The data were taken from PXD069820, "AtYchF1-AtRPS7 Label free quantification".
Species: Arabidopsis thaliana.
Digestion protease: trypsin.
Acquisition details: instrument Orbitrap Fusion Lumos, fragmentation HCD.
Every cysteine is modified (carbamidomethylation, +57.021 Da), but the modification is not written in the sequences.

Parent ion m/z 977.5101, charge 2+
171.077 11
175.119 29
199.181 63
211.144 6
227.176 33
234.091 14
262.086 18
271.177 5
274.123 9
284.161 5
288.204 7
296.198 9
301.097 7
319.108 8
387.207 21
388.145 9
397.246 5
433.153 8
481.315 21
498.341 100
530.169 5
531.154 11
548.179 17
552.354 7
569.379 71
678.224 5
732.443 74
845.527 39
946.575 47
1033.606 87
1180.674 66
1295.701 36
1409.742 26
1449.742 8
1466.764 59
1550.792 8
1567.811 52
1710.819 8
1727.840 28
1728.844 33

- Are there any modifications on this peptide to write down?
  No, none to report.

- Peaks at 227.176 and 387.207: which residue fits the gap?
  Gap of 160.031 observed, consistent with residue mass 160.031 for cysteine (C) with carbamidomethylation.

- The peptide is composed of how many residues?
  A total of 17 residues.

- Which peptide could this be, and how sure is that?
  IICTGNDFSTLYAPLIR - near certain, 99%

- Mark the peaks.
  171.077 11 unassigned
175.119 29 y(1)
199.181 63 a(2)
211.144 6 int. PL
227.176 33 b(2)
234.091 14 int. CT-CO
262.086 18 int. CT
271.177 5 y(2)-NH3
274.123 9 int. IC
284.161 5 unassigned
288.204 7 y(2)
296.198 9 unassigned
301.097 7 int. CTG-H2O
319.108 8 int. CTG
387.207 21 b(3)
388.145 9 int. TGND
397.246 5 unassigned
433.153 8 int. CTGN
481.315 21 y(4)-NH3
498.341 100 y(4)
530.169 5 unassigned
531.154 11 unassigned
548.179 17 unassigned
552.354 7 y(5)-NH3
569.379 71 y(5)
678.224 5 unassigned
732.443 74 y(6)
845.527 39 y(7)
946.575 47 y(8)
1033.606 87 y(9)
1180.674 66 y(10)
1295.701 36 y(11)
1409.742 26 y(12)
1449.742 8 y(13)-NH3
1466.764 59 y(13)
1550.792 8 y(14)-NH3
1567.811 52 y(14)
1710.819 8 y(15)-NH3
1727.840 28 y(15)
1728.844 33 y(15) M+1

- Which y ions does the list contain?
  y1, y2, y4, y5, y6, y7, y8, y9, y10, y11, y12, y13, y14 and y15.

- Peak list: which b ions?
  b2 and b3.

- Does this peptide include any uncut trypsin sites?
  No missed cleavages.

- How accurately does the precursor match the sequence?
  Theory gives m/z 977.5088; the error is then +1.4 ppm.